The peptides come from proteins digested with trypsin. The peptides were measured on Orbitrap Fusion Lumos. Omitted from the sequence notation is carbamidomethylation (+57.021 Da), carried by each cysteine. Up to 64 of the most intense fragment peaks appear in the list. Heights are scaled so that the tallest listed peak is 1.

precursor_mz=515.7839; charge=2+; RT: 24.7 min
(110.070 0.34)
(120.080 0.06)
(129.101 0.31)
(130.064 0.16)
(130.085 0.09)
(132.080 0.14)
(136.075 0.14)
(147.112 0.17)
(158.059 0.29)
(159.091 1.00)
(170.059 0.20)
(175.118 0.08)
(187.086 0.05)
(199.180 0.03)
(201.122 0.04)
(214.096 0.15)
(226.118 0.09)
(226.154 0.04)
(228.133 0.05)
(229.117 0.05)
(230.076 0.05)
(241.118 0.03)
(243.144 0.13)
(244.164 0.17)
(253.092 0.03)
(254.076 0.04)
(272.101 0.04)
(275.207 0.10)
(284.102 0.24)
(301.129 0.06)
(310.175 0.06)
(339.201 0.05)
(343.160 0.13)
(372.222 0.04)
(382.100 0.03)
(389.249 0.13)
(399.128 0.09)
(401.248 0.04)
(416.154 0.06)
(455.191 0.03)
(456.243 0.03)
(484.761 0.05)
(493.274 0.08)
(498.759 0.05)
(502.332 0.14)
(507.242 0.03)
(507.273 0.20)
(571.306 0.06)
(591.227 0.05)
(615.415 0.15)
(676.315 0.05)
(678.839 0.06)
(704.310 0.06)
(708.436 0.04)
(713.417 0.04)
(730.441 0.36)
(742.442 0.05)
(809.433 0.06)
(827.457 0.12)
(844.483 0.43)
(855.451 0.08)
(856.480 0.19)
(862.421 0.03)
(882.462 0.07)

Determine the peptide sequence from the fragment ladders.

The precursor m/z of 515.7839 at charge 2+ translates to a neutral mass of 1029.553 Da.

y-ion ladder, read starting at the C-terminus, from H2O plus a proton (19.018):
y1 147.112: +128.094 = K
y2 275.207: +128.095 = K
y3 389.249: +114.042 = N
y4 502.332: +113.083 = L/I
y5 615.415: +113.083 = L/I
y6 730.441: +115.026 = D
y7 844.483: +114.042 = N
From the last y ion to the intact peptide (MH+): 186.08 = W

b-ion series, N-terminus onward, starting at 1.007 (a proton):
b2 301.129: +300.122 = a gap, perhaps H + Y, or N + W
b3 416.154: +115.025 = D

The spectrum matches WNDLLNKK, whose calculated mass is 1029.561 Da. Caveat: nothing in these steps tells L from I.

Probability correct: 0.99
Fragment matches: 129.101 y1-H2O; 130.085 y1-NH3; 147.112 y1; 159.091 Imm-W; 201.122 DL-CO internal; 228.133 LN internal; 229.117 DL internal; 230.076 ND internal; 243.144 NK internal; 275.207 y2; 284.102 b2-NH3; 301.129 b2; 343.160 NDL internal; 372.222 y3-NH3; 389.249 y3; 399.128 b3-NH3; 416.154 b3; 456.243 NDLL internal; 502.332 y4; 507.273 precursor-NH3 2+; 615.415 y5; 713.417 y6-NH3; 730.441 y6; 827.457 y7-NH3; 844.483 y7